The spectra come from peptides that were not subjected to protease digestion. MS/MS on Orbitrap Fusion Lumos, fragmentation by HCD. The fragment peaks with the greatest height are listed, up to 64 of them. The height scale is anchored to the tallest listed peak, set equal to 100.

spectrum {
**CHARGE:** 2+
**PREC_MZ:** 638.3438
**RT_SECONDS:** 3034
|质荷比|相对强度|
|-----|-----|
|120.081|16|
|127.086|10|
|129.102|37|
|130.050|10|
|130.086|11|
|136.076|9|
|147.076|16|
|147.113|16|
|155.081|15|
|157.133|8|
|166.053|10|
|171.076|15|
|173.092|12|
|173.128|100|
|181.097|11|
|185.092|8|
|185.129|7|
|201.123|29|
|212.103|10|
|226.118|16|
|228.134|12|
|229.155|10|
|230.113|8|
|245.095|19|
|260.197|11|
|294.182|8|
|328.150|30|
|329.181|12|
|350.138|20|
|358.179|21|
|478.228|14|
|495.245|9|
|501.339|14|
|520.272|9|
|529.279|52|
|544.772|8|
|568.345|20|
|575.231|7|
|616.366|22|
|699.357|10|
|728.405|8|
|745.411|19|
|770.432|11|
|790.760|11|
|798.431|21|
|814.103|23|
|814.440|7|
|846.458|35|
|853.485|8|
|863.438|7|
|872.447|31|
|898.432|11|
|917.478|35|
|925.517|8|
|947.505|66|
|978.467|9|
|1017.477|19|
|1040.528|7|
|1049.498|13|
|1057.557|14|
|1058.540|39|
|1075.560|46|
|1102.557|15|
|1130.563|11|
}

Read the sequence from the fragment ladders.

A neutral mass of 1274.673 Da follows from the precursor at m/z 638.3438 with charge 2+.

Reading the y ions from the C-terminus, with water plus a proton (19.018) as the start:
y1 147.113: +128.095 = K
y2 260.197: +113.084 = L/I
y4 501.339: +241.142 = possibly L/I + Q (order not shown)
y5 616.366: +115.027 = D
y6 745.411: +129.045 = E
y7 846.458: +101.047 = T
y8 947.505: +101.047 = T
y9 1075.560: +128.055 = Q
The last y ion falls 200.12 short of MH+, which corresponds to possibly L/I + S, or T + V (order not shown)

b fragments, read from the N-terminus, starting with one proton (1.007):
b2 201.123: +200.116 = possibly L/I + S, or T + V (order not shown)
b3 329.181: +128.058 = Q

Putting the steps together: {200.116}QTTED{241.142}LK. This is not a full sequence. L is written for L/I.

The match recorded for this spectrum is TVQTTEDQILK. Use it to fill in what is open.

200.116: TV, 200.116 by calculation
241.142: QI, 241.143 by calculation
Its calculated mass is 1274.672 Da, and the precursor gives 1274.673.

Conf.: 99%
Identified fragments: 129.102 -> y1-H2O, 130.086 -> y1-NH3, 147.113 -> y1, 173.128 -> a2, 201.123 -> b2, 212.103 -> int(QT-H2O), 228.134 -> int(VQ), 230.113 -> int(QT), 260.197 -> y2, 329.181 -> b3, 501.339 -> y4, 529.279 -> y9-H2O++, 616.366 -> y5, 745.411 -> y6, 846.458 -> y7, 947.505 -> y8, 1057.557 -> y9-H2O, 1058.540 -> y9-NH3, 1075.560 -> y9